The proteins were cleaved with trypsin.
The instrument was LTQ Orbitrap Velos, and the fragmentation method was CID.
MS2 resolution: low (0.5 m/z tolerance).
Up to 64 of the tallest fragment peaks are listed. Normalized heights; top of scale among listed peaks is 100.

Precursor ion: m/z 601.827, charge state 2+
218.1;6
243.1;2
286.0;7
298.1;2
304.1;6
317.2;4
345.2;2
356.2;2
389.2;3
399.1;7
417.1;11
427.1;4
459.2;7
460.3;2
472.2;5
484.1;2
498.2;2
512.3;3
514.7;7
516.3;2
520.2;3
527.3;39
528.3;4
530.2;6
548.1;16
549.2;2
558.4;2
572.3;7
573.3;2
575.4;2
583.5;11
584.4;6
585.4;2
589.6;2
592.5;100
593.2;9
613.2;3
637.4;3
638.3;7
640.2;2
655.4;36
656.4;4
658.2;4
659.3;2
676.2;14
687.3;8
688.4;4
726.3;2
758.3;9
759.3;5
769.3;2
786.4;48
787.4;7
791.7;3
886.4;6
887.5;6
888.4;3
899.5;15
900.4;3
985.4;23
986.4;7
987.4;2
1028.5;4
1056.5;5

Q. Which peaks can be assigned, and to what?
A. 218.1 [y2]; 317.2 [y3]; 527.3 [y5]; 655.4 [y6]; 786.4 [y7]; 899.5 [y8]; 514.7 [y9++]; 304.1 [b3]; 417.1 [b4]; 548.1 [b5]; 676.2 [b6]; 886.4 [b8]; 985.4 [b9]; 1056.5 [b10]; 638.3 [y6-NH3]; 286.0 [b3-H2O]; 399.1 [b4-H2O]; 530.2 [b5-H2O]; 658.2 [b6-H2O]; 389.2 [a4]; 520.2 [a5]; 592.5 [parent-H2O++]; 528.3 [y5 isotope]; 549.2 [b5 isotope]; 656.4 [y6 isotope]; 787.4 [y7 isotope]; 900.4 [y8 isotope]; 986.4 [b9 isotope]

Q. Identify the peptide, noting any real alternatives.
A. SSELMQPIVAK
How sure: 0.99

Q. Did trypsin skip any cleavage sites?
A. No missed cleavages.

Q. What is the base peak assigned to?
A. m/z 592.5 is labelled parent-H2O++, which refers to the whole peptide after loss of water.